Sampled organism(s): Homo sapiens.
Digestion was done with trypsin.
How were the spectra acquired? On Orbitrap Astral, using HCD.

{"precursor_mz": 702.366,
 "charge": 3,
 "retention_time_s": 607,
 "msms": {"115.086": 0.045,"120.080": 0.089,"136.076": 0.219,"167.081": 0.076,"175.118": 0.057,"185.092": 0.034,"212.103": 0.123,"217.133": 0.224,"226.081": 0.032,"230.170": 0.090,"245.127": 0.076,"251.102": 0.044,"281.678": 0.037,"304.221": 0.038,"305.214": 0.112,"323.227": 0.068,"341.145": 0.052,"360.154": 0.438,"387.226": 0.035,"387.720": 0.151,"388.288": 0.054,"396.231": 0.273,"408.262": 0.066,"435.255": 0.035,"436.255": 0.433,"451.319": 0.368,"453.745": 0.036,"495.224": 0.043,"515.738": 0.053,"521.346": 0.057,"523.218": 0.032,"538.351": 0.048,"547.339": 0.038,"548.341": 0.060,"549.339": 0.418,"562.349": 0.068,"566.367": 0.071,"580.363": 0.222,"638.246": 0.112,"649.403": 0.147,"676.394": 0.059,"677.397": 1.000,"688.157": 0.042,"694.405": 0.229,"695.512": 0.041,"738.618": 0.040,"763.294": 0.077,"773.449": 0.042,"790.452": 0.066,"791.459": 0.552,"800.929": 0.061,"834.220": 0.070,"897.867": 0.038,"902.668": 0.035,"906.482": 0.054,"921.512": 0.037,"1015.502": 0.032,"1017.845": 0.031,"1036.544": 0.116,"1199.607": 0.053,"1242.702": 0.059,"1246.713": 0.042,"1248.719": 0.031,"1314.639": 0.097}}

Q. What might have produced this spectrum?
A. (+304.21)-MLQPFDYDPNEK(+304.21)
Confidence in the match: confident

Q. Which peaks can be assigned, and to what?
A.
677.40 b3
791.46 y4
360.15 int PFD
436.26 b1
549.34 b2
451.32 y1
396.23 y4++
694.41 y3
217.13 int PF-CO
580.36 y2
136.08 immonium Y
387.72 y4-NH3++
649.40 a3
212.10 int PN
1036.54 b6
638.25 int PFDYD
305.21 intact tag
1314.64 b8
120.08 immonium F
245.13 int PF
562.35 y2-H2O
408.26 a1
676.39 y3-H2O
521.35 a2
906.48 y5
1199.61 b7
341.15 int PNE
773.45 y4-H2O
921.51 b5
281.68 y2-H2O++
453.75 y5++
387.23 y4-H2O++
523.22 int PFDY

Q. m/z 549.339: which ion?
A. For m/z 549.339, the assignment is b2: the first 2 residues (ML), charge 1+.

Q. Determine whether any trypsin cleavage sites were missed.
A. No, none.

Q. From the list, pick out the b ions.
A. b1, b2, b3, b5, b6, b7 and b8.